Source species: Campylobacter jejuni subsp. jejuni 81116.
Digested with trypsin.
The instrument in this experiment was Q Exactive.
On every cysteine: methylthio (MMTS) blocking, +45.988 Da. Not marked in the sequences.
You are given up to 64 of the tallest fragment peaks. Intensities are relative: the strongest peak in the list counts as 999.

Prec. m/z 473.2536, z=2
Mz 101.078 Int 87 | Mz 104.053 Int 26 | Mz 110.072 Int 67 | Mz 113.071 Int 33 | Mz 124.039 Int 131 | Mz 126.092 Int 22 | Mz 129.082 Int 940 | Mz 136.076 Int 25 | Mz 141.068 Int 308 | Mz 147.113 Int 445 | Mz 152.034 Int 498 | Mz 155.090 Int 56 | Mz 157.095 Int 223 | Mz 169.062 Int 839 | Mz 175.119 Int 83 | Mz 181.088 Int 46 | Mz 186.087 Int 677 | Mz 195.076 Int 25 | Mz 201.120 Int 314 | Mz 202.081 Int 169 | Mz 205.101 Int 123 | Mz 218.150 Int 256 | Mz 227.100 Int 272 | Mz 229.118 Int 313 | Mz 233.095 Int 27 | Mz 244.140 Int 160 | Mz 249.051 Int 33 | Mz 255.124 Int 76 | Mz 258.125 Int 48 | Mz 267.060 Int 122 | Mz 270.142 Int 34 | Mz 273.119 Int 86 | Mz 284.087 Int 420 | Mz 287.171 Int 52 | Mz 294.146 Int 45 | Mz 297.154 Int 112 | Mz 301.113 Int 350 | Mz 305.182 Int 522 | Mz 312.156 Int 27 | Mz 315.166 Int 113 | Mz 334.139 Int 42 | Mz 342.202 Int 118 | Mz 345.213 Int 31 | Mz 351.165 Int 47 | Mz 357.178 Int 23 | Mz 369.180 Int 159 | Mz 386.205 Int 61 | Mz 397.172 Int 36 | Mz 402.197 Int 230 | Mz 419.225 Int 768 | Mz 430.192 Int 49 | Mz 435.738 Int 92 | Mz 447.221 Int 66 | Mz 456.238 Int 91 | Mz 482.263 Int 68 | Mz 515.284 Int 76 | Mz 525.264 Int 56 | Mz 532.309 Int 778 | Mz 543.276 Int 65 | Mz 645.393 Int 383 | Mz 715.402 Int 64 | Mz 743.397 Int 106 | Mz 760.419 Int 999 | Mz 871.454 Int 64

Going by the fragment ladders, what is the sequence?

For the precursor at m/z 473.2536 in charge state 2+, the neutral mass is 944.493 Da.

y series, C-terminal residue first, counted from water plus a proton (19.018):
y1 147.113: +128.095 = K
y2 218.150: +71.037 = A
y3 305.182: +87.032 = S
y4 419.225: +114.043 = N
y5 532.309: +113.084 = L/I
y6 645.393: +113.084 = L/I
y7 760.419: +115.026 = D
From the end of the y ladder to the whole peptide (MH+): 185.08 = a gap that fits A + N, or G + Q (order open)

b ladder (N-terminus first), start = proton (1.007):
b2 186.087: +185.080 = a gap that fits A + N, or G + Q (order open)
b3 301.113: +115.026 = D

Reading, N- to C-terminus: {185.080}DLLNSAK (unresolved stretches are given as masses). Leu and Ile weigh the same, so both are written L.

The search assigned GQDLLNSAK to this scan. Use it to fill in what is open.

GQ accounts for the 185.080 gap (calc. 185.080).
Its calculated mass is 944.493 Da, and the precursor gives 944.493.

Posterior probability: 99%
Peak labels:
mz,ion
147.113,y1
169.062,b2-NH3
186.087,b2
201.120,y2-NH3
202.081,int(NS)
218.150,y2
229.118,int(DL)
273.119,a3
284.087,b3-NH3
287.171,y3-H2O
297.154,int(LNS-H2O)
301.113,b3
305.182,y3
315.166,int(LNS)
342.202,int(DLL)
357.178,int(QDL)
386.205,int(LNSA)
397.172,b4-NH3
402.197,y4-NH3
419.225,y4
435.738,y8-H2O++
515.284,y5-NH3
532.309,y5
645.393,y6
743.397,y7-NH3
760.419,y7
871.454,y8-NH3